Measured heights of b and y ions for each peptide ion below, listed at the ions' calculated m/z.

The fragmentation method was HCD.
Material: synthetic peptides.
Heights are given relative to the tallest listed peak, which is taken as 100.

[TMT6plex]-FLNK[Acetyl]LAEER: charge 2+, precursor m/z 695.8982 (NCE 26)
MZ:175.1190; height:56; annotation:y1
MZ:304.1616; height:100; annotation:y2
MZ:377.2386; height:27; annotation:b1
MZ:387.7392; height:7; annotation:b4^2+
MZ:479.7998; height:12; annotation:b6^2+
MZ:490.3227; height:22; annotation:b2
MZ:604.3656; height:9; annotation:b3
MZ:774.4711; height:16; annotation:b4
MZ:787.4308; height:8; annotation:y6
MZ:887.5552; height:25; annotation:b5
MZ:901.4738; height:18; annotation:y7
MZ:958.5923; height:22; annotation:b6
MZ:1014.5579; height:20; annotation:y8
MZ:1087.6349; height:72; annotation:b7
MZ:1216.6775; height:28; annotation:b8

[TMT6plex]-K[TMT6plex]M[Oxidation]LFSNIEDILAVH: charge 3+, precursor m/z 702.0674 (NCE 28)
MZ:156.0768; height:100; annotation:y1
MZ:255.1452; height:24; annotation:y2
MZ:326.1823; height:10; annotation:y3
MZ:552.3504; height:5; annotation:y5
MZ:598.3491; height:5; annotation:b6^2+
MZ:654.8911; height:10; annotation:b7^2+
MZ:719.4124; height:5; annotation:b8^2+
MZ:776.9259; height:48; annotation:b9^2+
MZ:833.4680; height:38; annotation:b10^2+
MZ:890.0099; height:24; annotation:b11^2+
MZ:925.5285; height:43; annotation:b12^2+
MZ:975.0627; height:14; annotation:b13^2+

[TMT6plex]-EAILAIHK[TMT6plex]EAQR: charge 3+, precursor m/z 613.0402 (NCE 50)
MZ:175.1190; height:45; annotation:y1
MZ:303.1775; height:6; annotation:y2
MZ:359.2128; height:66; annotation:b1
MZ:374.2146; height:23; annotation:y3
MZ:430.2499; height:100; annotation:b2
MZ:489.3027; height:1; annotation:b7^2+
MZ:499.2906; height:3; annotation:y6^2+
MZ:503.2572; height:8; annotation:y4
MZ:543.3340; height:83; annotation:b3
MZ:656.4180; height:51; annotation:b4
MZ:727.4551; height:35; annotation:b5
MZ:840.5392; height:8; annotation:b6
MZ:860.5151; height:3; annotation:y5
MZ:997.5740; height:4; annotation:y6
MZ:1110.6581; height:2; annotation:y7
MZ:1181.6952; height:2; annotation:y8

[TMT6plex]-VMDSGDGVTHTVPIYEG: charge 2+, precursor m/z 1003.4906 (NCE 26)
MZ:329.2386; height:5; annotation:b1
MZ:368.1452; height:17; annotation:y3
MZ:460.2791; height:2; annotation:b2
MZ:481.2293; height:2; annotation:y4
MZ:575.3060; height:17; annotation:b3
MZ:578.2820; height:100; annotation:y5
MZ:614.7951; height:13; annotation:b10^2+
MZ:662.3381; height:1; annotation:b4
MZ:665.3190; height:47; annotation:b11^2+
MZ:677.3505; height:9; annotation:y6
MZ:714.8531; height:66; annotation:b12^2+
MZ:763.3795; height:12; annotation:b13^2+
MZ:778.3981; height:2; annotation:y7
MZ:819.9216; height:36; annotation:b14^2+
MZ:834.3865; height:15; annotation:b6
MZ:891.4080; height:2; annotation:b7
MZ:901.4532; height:21; annotation:b15^2+
MZ:915.4570; height:5; annotation:y8
MZ:965.9745; height:33; annotation:b16^2+
MZ:990.4764; height:10; annotation:b8
MZ:1016.5048; height:2; annotation:y9
MZ:1091.5240; height:10; annotation:b9
MZ:1172.5946; height:5; annotation:y11
MZ:1228.5830; height:8; annotation:b10
MZ:1329.6306; height:12; annotation:b11
MZ:1428.6991; height:43; annotation:b12
MZ:1431.6750; height:4; annotation:y14

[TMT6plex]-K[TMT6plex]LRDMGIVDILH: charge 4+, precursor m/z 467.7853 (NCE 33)
MZ:156.0768; height:100; annotation:y1
MZ:269.1608; height:9; annotation:y2
MZ:294.2177; height:3; annotation:b1^2+
MZ:324.5516; height:6; annotation:b4^3+
MZ:350.7597; height:2; annotation:b2^2+
MZ:382.2449; height:3; annotation:y3
MZ:387.2389; height:3; annotation:b6^3+
MZ:424.9336; height:4; annotation:b7^3+
MZ:457.9564; height:5; annotation:b8^3+
MZ:486.3238; height:4; annotation:b4^2+
MZ:496.2987; height:91; annotation:b9^3+
MZ:533.9934; height:6; annotation:b10^3+
MZ:571.6881; height:6; annotation:b11^3+
MZ:580.3547; height:4; annotation:b6^2+
MZ:596.3402; height:2; annotation:y5
MZ:636.8967; height:5; annotation:b7^2+
MZ:686.4310; height:3; annotation:b8^2+
MZ:743.9445; height:80; annotation:b9^2+
MZ:800.4865; height:10; annotation:b10^2+

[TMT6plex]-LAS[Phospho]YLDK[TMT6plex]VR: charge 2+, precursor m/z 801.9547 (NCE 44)
MZ:175.1190; height:63; annotation:y1
MZ:274.1874; height:15; annotation:y2
MZ:343.2543; height:100; annotation:b1
MZ:414.2914; height:37; annotation:b2
MZ:631.4453; height:84; annotation:y3
MZ:746.4722; height:10; annotation:y4
MZ:859.5563; height:5; annotation:y5
MZ:1022.6196; height:8; annotation:y6

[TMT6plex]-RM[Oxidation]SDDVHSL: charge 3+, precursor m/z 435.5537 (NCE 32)
MZ:110.0706; height:82; annotation:Imm-H
MZ:132.1019; height:12; annotation:y1
MZ:193.6393; height:2; annotation:b1^2+
MZ:219.1339; height:25; annotation:y2
MZ:356.1928; height:5; annotation:y3
MZ:368.1865; height:5; annotation:b4^2+
MZ:425.7000; height:100; annotation:b5^2+
MZ:455.2613; height:2; annotation:y4
MZ:475.2342; height:49; annotation:b6^2+
MZ:543.7636; height:12; annotation:b7^2+
MZ:570.2882; height:1; annotation:y5
MZ:685.3151; height:2; annotation:y6
MZ:772.3472; height:1; annotation:y7
MZ:850.3926; height:7; annotation:b5
MZ:949.4611; height:5; annotation:b6

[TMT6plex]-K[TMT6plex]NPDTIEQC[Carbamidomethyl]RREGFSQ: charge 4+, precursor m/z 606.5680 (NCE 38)
MZ:147.0764; height:34; annotation:y1
MZ:234.1084; height:29; annotation:y2
MZ:294.2177; height:23; annotation:b1^2+
MZ:351.2392; height:50; annotation:b2^2+
MZ:399.7655; height:3; annotation:b3^2+
MZ:440.2252; height:4; annotation:y7^2+
MZ:457.2790; height:100; annotation:b4^2+
MZ:507.8029; height:49; annotation:b5^2+
MZ:520.2405; height:6; annotation:y8^2+
MZ:564.3448; height:26; annotation:b6^2+
MZ:567.6433; height:6; annotation:b10^3+
MZ:584.2698; height:36; annotation:y9^2+
MZ:587.4281; height:4; annotation:b1
MZ:628.8661; height:37; annotation:b7^2+
MZ:692.8954; height:6; annotation:b8^2+
MZ:701.4710; height:3; annotation:b2
MZ:705.3331; height:6; annotation:y11^2+
MZ:723.3420; height:8; annotation:y6
MZ:755.8570; height:44; annotation:y12^2+
MZ:813.3705; height:7; annotation:y13^2+
MZ:861.8969; height:16; annotation:y14^2+
MZ:918.9183; height:11; annotation:y15^2+

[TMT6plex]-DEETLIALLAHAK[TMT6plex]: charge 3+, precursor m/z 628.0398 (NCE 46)
MZ:292.6895; height:25; annotation:y3^2+
MZ:345.1971; height:8; annotation:b1
MZ:376.2757; height:58; annotation:y1
MZ:447.3128; height:93; annotation:y2
MZ:474.2397; height:12; annotation:b2
MZ:584.3718; height:32; annotation:y3
MZ:603.2823; height:27; annotation:b3
MZ:655.4089; height:24; annotation:y4
MZ:704.3300; height:72; annotation:b4
MZ:768.4929; height:8; annotation:y5
MZ:817.4141; height:100; annotation:b5
MZ:930.4982; height:34; annotation:b6
MZ:1001.5353; height:31; annotation:b7
MZ:1114.6193; height:4; annotation:b8